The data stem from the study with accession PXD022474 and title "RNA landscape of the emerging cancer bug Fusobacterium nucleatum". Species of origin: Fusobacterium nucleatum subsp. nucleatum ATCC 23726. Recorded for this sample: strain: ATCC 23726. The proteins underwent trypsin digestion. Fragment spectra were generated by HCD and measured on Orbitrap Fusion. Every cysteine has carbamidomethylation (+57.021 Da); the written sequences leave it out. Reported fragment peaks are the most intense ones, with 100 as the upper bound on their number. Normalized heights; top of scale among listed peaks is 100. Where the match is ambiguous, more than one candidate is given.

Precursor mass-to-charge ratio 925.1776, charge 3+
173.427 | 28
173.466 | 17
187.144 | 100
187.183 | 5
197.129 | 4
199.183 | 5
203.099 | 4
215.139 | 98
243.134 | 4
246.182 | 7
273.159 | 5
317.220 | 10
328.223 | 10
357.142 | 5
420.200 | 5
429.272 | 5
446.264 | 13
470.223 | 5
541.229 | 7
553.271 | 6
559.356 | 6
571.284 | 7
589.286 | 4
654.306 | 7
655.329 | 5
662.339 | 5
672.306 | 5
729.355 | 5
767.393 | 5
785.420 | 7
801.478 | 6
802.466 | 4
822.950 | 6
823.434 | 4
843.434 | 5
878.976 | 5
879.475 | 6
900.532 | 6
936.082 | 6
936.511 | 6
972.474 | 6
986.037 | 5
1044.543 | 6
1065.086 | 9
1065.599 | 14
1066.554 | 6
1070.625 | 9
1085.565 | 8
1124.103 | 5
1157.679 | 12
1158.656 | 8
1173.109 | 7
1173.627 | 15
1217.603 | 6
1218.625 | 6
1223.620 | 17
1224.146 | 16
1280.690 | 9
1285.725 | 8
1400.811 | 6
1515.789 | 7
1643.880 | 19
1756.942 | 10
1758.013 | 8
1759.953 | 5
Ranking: {"TLITTDGTTLLGADDKSGIVEIIEAVK": "99%"}
Modified residues: none
Molecular formula: C121H209N29O44
Mass error: +3.7 ppm
Share of listed intensity explained: 54%
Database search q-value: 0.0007
Protein: Peptidase T (pepT, P58794)
Organism: Fusobacterium nucleatum
What each peak is:
a2: 187.144
b2-18: 197.129
b2: 215.139
internal-EI: 243.134
y2: 246.182
y3: 317.220
b3: 328.223
b4: 429.272
y4: 446.264
y5: 559.356
y15-17(2+): 785.420
y7: 801.478
b17-18(2+): 843.434
y17(2+): 878.976
y17(2+)+i: 879.475
y8: 900.532
y19(2+): 986.037
y21(2+): 1065.086
y10: 1070.625
y11: 1157.679
y23(2+): 1173.109
y13: 1400.811
y16: 1643.880
y17: 1756.942